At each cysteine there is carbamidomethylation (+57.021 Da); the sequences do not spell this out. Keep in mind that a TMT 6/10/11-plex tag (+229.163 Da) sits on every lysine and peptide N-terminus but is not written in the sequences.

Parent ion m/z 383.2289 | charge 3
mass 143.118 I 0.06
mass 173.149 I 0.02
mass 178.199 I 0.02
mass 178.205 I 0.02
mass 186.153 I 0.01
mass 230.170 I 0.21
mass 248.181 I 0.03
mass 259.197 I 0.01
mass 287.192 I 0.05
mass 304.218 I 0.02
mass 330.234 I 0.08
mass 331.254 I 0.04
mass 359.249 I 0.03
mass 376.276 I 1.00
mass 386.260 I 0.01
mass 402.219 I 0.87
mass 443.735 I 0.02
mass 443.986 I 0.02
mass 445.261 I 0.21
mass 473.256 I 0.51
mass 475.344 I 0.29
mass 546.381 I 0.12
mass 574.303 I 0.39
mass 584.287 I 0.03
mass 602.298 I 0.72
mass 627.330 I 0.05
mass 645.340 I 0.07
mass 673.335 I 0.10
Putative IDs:
#1 GDAEAVK (very high)
Formula: C44[13C]8H88N10[15N]2O16; Intensity explained: 92%; Protein's organism: Mus musculus
Identified fragments: whole tag (230.170) | a1 (259.197) | b1 (287.192) | y1-17 (359.249) | y1 (376.276) | b2 (402.219) | a3 (445.261) | b3 (473.256) | y2 (475.344) | y3 (546.381) | a4 (574.303) | b4-18 (584.287) | b4 (602.298) | a5 (645.340) | b5 (673.335)

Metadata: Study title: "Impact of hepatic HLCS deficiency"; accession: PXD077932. The sample was obtained from Mus musculus. Recorded for this sample: run type: fraction series; material: liver; genotype: Hlcs floxed; time: 24 h fasted; tmt mix: eGFP-injected control and iCre-injected Hlcs liver knockout; fraction: 21. Proteolytic enzyme: trypsin. The peptide ions were fragmented by HCD; the mass spectrometer was Orbitrap Fusion Lumos.